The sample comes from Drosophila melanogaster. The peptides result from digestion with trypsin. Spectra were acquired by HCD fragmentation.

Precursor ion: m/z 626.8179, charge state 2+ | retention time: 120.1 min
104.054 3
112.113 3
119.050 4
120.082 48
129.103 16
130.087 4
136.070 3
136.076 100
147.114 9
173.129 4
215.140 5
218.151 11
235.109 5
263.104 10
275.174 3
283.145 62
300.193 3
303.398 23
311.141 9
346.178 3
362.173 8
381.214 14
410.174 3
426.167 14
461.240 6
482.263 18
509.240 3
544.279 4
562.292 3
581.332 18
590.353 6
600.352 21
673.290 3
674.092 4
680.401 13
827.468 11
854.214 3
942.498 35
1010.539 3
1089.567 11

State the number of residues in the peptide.
Peptide length = 10 residues.

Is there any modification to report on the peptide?
No reportable modification.

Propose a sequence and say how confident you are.
YFDFVVTYAK
How sure: 99%

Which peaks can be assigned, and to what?
147.114: y1; 218.151: y2; 381.214: y3; 482.263: y4; 581.332: y5; 680.401: y6; 827.468: y7; 942.498: y8; 1089.567: y9; 311.141: b2; 426.167: b3; 129.103: y1-H2O; 130.087: y1-NH3; 283.145: a2; 235.109: YA internal; 263.104: FD internal; 300.193: VVT internal; 362.173: DFV internal; 410.174: FDF internal; 461.240: DFVV internal; 509.240: FDFV internal; 120.082: imm(F); 136.076: imm(Y)

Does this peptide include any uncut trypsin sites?
Missed sites: 0.

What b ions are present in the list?
b2 and b3.

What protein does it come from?
5'-nucleotidase domain-containing protein 1 (Nt5a, Q961B3), residues 351 to 360.